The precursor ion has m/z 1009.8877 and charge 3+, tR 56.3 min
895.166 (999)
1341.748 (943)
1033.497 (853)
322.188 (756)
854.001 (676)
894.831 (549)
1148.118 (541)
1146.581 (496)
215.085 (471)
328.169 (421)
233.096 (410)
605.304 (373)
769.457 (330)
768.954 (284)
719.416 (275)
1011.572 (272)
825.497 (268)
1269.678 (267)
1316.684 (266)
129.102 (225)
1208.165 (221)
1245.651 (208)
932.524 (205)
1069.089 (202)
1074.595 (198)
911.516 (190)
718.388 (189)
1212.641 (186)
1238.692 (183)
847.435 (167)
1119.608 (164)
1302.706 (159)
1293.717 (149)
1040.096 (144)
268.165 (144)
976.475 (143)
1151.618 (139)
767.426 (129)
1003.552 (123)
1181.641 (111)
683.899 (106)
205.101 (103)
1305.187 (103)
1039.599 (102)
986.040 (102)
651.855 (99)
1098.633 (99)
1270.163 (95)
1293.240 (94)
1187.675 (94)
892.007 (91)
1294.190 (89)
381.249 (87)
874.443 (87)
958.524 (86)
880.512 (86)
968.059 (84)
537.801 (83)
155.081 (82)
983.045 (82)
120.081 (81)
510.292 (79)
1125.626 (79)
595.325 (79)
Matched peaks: y25+++ isotope (895.166), y25++ (1341.748), y9 (1033.497), y2 (322.188), y25+++ (894.831), y10 (1146.581), b2-H2O (215.085), b3-H2O (328.169), b2 (233.096), y5 (605.304), y12 (1316.684), y22++ (1208.165), y11 (1245.651), y26+++ (932.524), y6 (718.388), y7 (847.435), int IPG (268.165), y8 (976.475), y21++ (1151.618), a2 (205.101), b17++ (892.007), int IPGI (381.249), y18++ (958.524), int PG (155.081), immonium F (120.081), int PGILE (510.292), b6-H2O (595.325)
Best match: MTIPGILEEKLSSALKAVLGEELPADFR (confidence 99%)
Mods: none; Formula: C136H227N33O42S; Matched intensity: 57%; Protein match: Arginine--tRNA ligase (argS, B2UPU8); Residues: 1-28; Observed mass: 3026.641 Da; Order taken from the database: M1-T2, P4-I6, E8-K10, L11-K16, P24-D26, F27-R28

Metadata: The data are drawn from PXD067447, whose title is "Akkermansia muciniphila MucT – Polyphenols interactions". Taxon: Akkermansia muciniphila ATCC BAA-835. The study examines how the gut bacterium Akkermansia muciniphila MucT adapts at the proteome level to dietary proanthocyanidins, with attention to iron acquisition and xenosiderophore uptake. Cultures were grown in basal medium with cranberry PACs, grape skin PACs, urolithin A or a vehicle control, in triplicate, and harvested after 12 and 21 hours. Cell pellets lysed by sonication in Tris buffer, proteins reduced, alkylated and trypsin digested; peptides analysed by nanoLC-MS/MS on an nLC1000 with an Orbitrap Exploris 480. Experimental condition: strain: MucT (ATCC BAA-835); material: cells; medium: basal medium; treatment: vehicle control; time: 21 h. The peptides result from digestion with trypsin. The mass spectrometer used was Orbitrap Exploris 480, with HCD as the fragmentation method.